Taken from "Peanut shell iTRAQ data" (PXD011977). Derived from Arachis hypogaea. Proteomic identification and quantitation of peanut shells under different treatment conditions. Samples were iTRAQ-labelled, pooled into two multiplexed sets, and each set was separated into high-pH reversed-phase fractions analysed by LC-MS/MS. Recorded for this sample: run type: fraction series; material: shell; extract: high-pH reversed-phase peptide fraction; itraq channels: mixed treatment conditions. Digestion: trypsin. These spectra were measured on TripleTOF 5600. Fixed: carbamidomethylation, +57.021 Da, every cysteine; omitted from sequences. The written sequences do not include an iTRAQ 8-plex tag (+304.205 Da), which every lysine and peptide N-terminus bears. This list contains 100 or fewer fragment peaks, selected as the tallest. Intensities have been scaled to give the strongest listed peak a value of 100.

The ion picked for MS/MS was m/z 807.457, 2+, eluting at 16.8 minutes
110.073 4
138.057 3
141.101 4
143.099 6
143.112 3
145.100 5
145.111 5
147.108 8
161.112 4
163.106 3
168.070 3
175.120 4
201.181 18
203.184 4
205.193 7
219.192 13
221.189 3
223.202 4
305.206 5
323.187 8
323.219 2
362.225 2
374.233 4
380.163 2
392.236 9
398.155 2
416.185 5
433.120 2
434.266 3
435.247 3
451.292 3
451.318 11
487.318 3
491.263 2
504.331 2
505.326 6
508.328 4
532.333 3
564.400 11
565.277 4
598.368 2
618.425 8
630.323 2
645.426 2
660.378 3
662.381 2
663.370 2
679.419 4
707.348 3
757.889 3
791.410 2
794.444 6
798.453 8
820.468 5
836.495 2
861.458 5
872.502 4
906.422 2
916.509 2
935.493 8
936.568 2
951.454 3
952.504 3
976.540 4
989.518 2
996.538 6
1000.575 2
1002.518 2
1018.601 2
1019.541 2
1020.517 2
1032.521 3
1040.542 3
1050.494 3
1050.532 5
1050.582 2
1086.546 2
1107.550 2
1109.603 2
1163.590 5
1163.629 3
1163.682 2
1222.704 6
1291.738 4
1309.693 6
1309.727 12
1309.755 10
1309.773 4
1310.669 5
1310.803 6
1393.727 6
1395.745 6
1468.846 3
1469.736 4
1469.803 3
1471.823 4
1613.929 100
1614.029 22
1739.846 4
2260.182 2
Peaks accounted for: 451.318 y1, 564.400 y2, 679.419 y3, 794.444 y4, 1109.603 y7, 1222.704 y8, 505.326 b2, 820.468 b5, 935.493 b6, 1050.532 b7, 1163.629 b8, 487.318 b2-H2O, 1032.521 b7-H2O, 798.453 precursor-H2O 2+
Candidate: SLISDDDLK
Confidence: confident, 99%
PTMs: only the fixed ones; Elemental formula: C56[13C]14H120N16[15N]2O24; Bond coverage: 6 of 8; Measured neutral mass: 1612.899 Da